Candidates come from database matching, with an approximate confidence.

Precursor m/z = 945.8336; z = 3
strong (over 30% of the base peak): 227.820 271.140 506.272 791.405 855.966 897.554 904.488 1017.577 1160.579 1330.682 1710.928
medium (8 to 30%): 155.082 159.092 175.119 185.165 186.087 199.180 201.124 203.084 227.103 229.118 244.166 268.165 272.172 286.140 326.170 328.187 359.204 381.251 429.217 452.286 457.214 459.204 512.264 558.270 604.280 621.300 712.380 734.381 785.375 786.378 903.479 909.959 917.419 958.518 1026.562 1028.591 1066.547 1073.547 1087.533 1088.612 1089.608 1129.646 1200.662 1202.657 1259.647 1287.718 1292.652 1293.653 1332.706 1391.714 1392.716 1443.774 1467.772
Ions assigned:
175.119,y1
272.172,y2
359.204,y3
506.272,y4
621.300,y5
734.381,y6
791.405,y7
904.488,y8
1017.577,y9
1088.612,y10
1202.657,y11
186.087,b2
785.375,b6
1066.547,b9
1292.652,b11
1391.714,b12
909.959,b16 2+
604.280,y5-NH3
286.140,int. GLD
326.170,int. PEV
159.092,Imm-W
1089.608,y10 13C
1293.653,b11 13C
1392.716,b12 13C
Call: GQYWIHPALPEVIENALLGLDFSPR [near certain]
Mods: none
Theoretical neutral mass: 2834.4755 Da
Intensity explained: 40%
Backbone bonds with an ion: 16 of 24

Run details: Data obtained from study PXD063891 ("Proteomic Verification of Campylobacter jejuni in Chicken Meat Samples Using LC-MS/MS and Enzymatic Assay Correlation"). Recorded for this sample: material: bacterial colonies isolated from retail chicken meat; medium: selective agar, microaerobic, 37 °C; extract: whole-cell lysate, in-gel trypsin digest. Enzyme used for proteolysis: trypsin. Instrument: Orbitrap Exploris 240.